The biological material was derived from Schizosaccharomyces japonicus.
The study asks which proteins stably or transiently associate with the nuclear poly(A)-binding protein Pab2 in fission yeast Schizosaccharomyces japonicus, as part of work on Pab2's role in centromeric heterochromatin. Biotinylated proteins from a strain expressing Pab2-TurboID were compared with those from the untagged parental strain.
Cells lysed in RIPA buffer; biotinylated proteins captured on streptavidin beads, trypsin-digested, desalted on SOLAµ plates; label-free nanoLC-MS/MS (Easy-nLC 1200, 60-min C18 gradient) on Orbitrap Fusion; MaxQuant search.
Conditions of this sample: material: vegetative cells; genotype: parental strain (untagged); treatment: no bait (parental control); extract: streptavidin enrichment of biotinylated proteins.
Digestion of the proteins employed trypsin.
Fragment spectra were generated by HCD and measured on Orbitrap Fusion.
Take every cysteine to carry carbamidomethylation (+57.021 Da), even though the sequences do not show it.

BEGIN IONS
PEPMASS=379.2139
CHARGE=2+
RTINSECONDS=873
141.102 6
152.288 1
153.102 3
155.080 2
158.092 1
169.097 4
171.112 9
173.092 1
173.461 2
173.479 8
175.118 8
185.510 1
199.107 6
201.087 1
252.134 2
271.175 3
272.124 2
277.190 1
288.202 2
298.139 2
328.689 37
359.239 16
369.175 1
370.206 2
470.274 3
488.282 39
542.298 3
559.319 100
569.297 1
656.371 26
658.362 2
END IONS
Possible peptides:
- TPAEAIR	99%
Modifications: none | Monoisotopic mass: 756.4130 Da | Precursor error: +0.3 ppm | Matched intensity: 93% | Bonds covered: 6 of 6 | Organism: Schizosaccharomyces japonicus | Observed mass: 756.413 Da | Stretches of unproven order: none
What each peak is:
559.319: y5
488.282: y4
328.689: y6²⁺
656.371: y6
359.239: y3
171.112: a2
175.118: y1
141.102: internal PA-CO
199.107: b2
169.097: internal PA
271.175: y2-NH3
542.298: y5-NH3
470.274: y4-H2O
272.124: internal AEA
370.206: parent-H2O²⁺
288.202: y2
298.139: internal PAE
252.134: b3-H2O
369.175: internal PAEA
201.087: internal AE
158.092: y1-NH3
173.092: internal AE-CO